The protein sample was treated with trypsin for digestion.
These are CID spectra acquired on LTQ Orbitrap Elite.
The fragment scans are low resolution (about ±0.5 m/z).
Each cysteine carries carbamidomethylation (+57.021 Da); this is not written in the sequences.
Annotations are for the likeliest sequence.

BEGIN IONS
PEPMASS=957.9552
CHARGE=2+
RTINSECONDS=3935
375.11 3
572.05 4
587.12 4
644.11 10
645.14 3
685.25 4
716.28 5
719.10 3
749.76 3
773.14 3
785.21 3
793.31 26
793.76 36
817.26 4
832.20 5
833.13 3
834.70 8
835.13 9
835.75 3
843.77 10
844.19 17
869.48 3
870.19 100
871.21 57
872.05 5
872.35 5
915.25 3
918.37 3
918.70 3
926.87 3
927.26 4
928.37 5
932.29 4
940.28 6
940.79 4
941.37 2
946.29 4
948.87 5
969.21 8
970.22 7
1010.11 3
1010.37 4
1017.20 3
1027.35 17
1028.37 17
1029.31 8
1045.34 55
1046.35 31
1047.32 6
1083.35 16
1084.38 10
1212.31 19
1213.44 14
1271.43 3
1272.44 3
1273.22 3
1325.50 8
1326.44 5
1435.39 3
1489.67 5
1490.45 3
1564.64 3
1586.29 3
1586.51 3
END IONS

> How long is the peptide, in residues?
17 residues in total.

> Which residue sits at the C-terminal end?
Arginine (R)

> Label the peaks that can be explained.
* 375.11 = y3
* 572.05 = b5-H2O
* 587.12 = y5
* 644.11 = y6
* 645.14 = y6 13C
* 685.25 = b6-H2O
* 773.14 = y7
* 793.76 = y14++
* 832.20 = b7
* 833.13 = b7 13C
* 834.70 = y15-H2O++
* 844.19 = y15++
* 870.19 = y8
* 871.21 = y8 13C
* 918.37 = a8
* 928.37 = b8-H2O
* 946.29 = b8
* 948.87 = precursor-H2O++
* 969.21 = y9
* 1027.35 = b9-H2O
* 1045.34 = b9
* 1046.35 = b9 13C
* 1083.35 = y10
* 1084.38 = y10 13C
* 1212.31 = y11
* 1213.44 = y11 13C
* 1271.43 = b11
* 1272.44 = b11 13C
* 1325.50 = y12
* 1326.44 = y12 13C

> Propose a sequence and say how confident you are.
IDTPYLENVPEGPDAER [secure, 99%]

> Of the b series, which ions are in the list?
b7, b8, b9 and b11.

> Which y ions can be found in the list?
y3, y5, y6, y7, y8, y9, y10, y11, y12, y14 and y15.

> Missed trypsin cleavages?
Zero.

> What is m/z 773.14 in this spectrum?
At m/z 773.14: y7, corresponding to the last 7 residues (EGPDAER), charge 1+.